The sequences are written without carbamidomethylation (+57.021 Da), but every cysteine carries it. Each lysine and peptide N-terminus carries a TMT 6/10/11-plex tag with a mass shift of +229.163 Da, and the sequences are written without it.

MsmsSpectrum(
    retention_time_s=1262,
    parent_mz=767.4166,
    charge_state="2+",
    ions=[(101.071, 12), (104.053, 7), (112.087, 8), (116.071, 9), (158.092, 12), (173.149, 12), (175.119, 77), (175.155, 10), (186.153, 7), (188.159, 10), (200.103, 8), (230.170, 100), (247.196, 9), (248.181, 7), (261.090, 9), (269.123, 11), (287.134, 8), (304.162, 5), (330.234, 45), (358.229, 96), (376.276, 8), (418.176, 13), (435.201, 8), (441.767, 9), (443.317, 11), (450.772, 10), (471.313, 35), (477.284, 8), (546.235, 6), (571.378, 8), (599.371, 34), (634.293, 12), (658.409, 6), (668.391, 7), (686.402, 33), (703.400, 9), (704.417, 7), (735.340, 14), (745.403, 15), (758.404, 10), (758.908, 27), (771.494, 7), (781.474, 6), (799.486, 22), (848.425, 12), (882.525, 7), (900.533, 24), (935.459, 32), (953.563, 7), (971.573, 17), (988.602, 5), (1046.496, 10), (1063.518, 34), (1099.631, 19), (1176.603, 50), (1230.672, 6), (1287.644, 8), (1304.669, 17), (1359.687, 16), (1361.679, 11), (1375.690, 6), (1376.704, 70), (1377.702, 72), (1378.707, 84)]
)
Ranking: {"QLQSLTAQMER": 0.99}
Formula: C61[13C]4H113N18[15N]O21S; Calculated mass: 1532.8184 Da; Precursor mass error: +0.2 ppm; Backbone bonds with an ion: 10 of 10; Observed mass: 1532.819 Da
Ion assignments:
175.119,y1
304.162,y2
435.201,y3
634.293,y5
735.340,y6
848.425,y7
935.459,y8
1063.518,y9
1176.603,y10
358.229,b1
471.313,b2
599.371,b3
686.402,b4
799.486,b5
900.533,b6
971.573,b7
1099.631,b8
1230.672,b9
158.092,y1-NH3
287.134,y2-NH3
418.176,y3-NH3
546.235,y4-NH3
1046.496,y9-NH3
668.391,b4-H2O
781.474,b5-H2O
882.525,b6-H2O
953.563,b7-H2O
330.234,a1
443.317,a2
571.378,a3
658.409,a4
771.494,a5
758.404,prec-H2O²⁺
758.908,prec-NH3²⁺
200.103,int AQ
261.090,int ME
101.071,immonium Q
104.053,immonium M
112.087,immonium R-NH3
230.170,tag ion

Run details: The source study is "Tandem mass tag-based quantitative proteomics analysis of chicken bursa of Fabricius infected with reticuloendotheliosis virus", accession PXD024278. The sample was sourced from Gallus gallus. Experimental condition: strain: specific-pathogen-free chicken; material: bursa of Fabricius; fraction: 5. For digestion, trypsin was used. Instrument = Q Exactive Plus; fragmentation = HCD.